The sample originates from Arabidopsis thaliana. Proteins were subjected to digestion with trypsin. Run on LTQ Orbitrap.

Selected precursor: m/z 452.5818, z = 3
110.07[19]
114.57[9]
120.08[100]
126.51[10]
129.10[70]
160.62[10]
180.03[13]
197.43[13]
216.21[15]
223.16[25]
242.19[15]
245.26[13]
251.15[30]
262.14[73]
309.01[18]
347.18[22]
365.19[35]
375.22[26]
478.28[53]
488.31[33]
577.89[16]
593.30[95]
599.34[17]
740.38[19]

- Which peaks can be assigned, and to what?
  262.14 y2 +KD
375.22 y3 +I
488.31 y4 +L
251.15 b2 +HL
365.19 b3 +N
478.28 b4 +L
593.30 b5 +D
740.38 b6 +F
599.34 y5-NH3
347.18 b3-H2O
223.16 a2
242.19 internal-IK
110.07 immonium H
120.08 immonium F

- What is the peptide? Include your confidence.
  {"HLNLDFQLIKD": "99%"}

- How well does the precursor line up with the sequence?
  With a calculated m/z of 452.5821, the error comes to -0.7 ppm.

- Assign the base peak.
  For m/z 120.08, the assignment is immonium F: the immonium ion of phenylalanine.

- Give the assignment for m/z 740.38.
  The ion observed at m/z 740.38 is b6. It represents the first 6 residues (HLNLDF), charge 1+.